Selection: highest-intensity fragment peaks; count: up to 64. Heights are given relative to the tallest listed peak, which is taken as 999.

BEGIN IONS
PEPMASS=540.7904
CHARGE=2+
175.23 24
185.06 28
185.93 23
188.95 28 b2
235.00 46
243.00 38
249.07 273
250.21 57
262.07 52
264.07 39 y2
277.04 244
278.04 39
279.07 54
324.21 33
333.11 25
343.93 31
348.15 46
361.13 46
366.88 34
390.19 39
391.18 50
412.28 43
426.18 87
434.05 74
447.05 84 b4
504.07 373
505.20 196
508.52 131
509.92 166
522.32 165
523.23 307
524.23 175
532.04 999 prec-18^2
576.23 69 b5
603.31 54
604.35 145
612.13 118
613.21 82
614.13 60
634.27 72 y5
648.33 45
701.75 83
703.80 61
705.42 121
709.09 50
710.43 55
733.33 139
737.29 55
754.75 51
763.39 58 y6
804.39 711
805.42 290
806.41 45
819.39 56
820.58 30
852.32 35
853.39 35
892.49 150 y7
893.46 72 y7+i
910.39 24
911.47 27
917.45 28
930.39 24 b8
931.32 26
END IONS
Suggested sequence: TSEEELQLK(+4)
ID confidence: tentative, 60%
Not ruled out: none close

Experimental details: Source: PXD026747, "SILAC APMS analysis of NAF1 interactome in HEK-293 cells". In terms of species, the sample is from Homo sapiens. Sample conditions: strain: Flp-In T-REx 293; material: cells; time: 3 h induction. Protease for the digest: trypsin. Spectra from LTQ Orbitrap Elite. Low-resolution MS/MS; allow 0.5 m/z on fragment masses.